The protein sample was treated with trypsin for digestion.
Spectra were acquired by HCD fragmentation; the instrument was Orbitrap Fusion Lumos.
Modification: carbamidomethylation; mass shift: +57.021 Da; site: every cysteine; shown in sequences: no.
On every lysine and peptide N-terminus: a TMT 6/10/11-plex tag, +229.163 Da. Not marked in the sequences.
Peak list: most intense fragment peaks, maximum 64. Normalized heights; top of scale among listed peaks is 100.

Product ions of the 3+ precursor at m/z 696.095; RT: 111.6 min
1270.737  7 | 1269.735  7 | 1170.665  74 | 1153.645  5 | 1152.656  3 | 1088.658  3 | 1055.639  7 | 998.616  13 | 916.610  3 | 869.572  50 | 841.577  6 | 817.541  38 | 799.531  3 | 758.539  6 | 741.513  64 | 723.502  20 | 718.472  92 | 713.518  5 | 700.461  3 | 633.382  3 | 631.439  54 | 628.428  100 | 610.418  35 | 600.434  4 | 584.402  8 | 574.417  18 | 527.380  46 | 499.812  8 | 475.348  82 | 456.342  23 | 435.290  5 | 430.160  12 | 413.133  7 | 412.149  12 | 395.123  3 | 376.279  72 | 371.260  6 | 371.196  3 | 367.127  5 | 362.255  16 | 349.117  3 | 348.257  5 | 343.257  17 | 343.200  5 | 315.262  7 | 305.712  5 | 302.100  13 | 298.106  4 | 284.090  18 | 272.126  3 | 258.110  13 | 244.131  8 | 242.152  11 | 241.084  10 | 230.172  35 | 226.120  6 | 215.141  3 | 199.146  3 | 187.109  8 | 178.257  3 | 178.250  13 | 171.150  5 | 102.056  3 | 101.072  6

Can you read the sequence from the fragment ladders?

A neutral mass of 2085.263 Da follows from the precursor at m/z 696.095 with charge 3+.

y ladder (C-terminus first), start = water + proton (19.018):
y1 376.279: +357.261 = K(+229.16)
y2 475.348: +99.069 = V
y3 574.417: +99.069 = V
y4 631.439: +57.022 = G
y5 718.472: +87.033 = S
y6 817.541: +99.069 = V
y7 916.610: +99.069 = V
y9 1088.658: +172.048 = possibly D + G
From: last y ion; to: whole peptide (MH+); difference: 997.61 = a gap (residues unknown)

b ladder (N-terminus first), start = proton (1.007):
b1 343.257: +342.250 = L/I with the terminal +229.16
b2 456.342: +113.085 = L/I
b3 527.380: +71.038 = A
b4 628.428: +101.048 = T
b5 741.513: +113.085 = L/I
b6 869.572: +128.059 = Q
b7 998.616: +129.044 = E
b8 1055.639: +57.023 = G
b9 1170.665: +115.026 = D
b10 1269.735: +99.070 = V

The matched peptide reads LLATLQEGDVVSGVVK and has a calculated mass of 2085.245 Da. The steps do not tell L from I, so the letters chosen there are not shown by the ladders.

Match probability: 99%
Identified fragments: 376.279 [y1]; 475.348 [y2]; 574.417 [y3]; 631.439 [y4]; 718.472 [y5]; 817.541 [y6]; 916.610 [y7]; 1088.658 [y9]; 343.257 [b1]; 456.342 [b2]; 527.380 [b3]; 628.428 [b4]; 741.513 [b5]; 869.572 [b6]; 998.616 [b7]; 1055.639 [b8]; 1170.665 [b9]; 1269.735 [b10]; 700.461 [y5-H2O]; 799.531 [y6-H2O]; 610.418 [b4-H2O]; 723.502 [b5-H2O]; 1152.656 [b9-H2O]; 1153.645 [b9-NH3]; 315.262 [a1]; 600.434 [a4]; 713.518 [a5]; 841.577 [a6]; 171.150 [int. VV-CO]; 187.109 [int. VS]; 199.146 [int. VV]; 215.141 [int. TL]; 226.120 [int. VSG-H2O]; 242.152 [int. LQ]; 244.131 [int. VSG]; 258.110 [int. QE]; 272.126 [int. GDV]; 284.090 [int. EGD-H2O]; 302.100 [int. EGD]; 343.200 [int. TLQ]; 371.196 [int. LQE]; 430.160 [int. QEGD]; 101.072 [imm Q]; 102.056 [imm E]; 230.172 [intact tag]; 1270.737 [b10 iso1]